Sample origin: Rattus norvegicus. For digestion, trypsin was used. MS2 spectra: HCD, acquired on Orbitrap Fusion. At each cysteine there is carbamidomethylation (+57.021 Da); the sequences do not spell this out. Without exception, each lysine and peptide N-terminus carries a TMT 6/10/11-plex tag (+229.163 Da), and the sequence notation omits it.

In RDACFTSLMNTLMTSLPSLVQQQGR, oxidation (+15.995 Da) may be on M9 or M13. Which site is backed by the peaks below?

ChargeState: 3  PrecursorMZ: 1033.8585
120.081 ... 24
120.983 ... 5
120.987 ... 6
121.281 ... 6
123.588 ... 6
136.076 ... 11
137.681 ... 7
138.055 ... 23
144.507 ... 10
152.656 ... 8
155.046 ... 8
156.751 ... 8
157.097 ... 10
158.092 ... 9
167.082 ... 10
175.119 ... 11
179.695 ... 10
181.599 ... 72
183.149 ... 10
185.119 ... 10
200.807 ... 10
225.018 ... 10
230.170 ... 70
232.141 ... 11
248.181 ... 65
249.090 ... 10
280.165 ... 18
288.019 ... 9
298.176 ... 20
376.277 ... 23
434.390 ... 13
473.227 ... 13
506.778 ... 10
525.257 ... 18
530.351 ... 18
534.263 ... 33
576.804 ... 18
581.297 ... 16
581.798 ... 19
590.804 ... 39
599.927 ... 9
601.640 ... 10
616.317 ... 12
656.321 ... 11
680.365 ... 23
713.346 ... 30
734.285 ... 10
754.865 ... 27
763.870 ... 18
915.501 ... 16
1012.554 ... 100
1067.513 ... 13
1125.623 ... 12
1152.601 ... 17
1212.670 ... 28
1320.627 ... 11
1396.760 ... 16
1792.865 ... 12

Modification at M13 explains b9++ at 656.321, b10++ at 713.346 and b11++ at 763.870; modification at M9 does not. Site assignment: M13 (RDACFTSLMNTLM[Oxidation]TSLPSLVQQQGR).

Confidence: 0.99
Peak annotations: y1 = 175.119, y2 = 232.141, y5 = 616.317, y8 = 915.501, y9 = 1012.554, y9++ = 506.778, y11 = 1212.670, b7 = 1067.513, b7++ = 534.263, b8++ = 590.804, b9++ = 656.321, b10++ = 713.346, b11++ = 763.870, y1-NH3 = 158.092, y13-CH4SO = 1396.760, b7-H2O++ = 525.257, b8-H2O++ = 581.798, b11-H2O++ = 754.865, int M[Oxidation]T = 249.090, int SLP-H2O = 280.165, int SLP = 298.176, immonium F = 120.081, cleaved tag = 230.170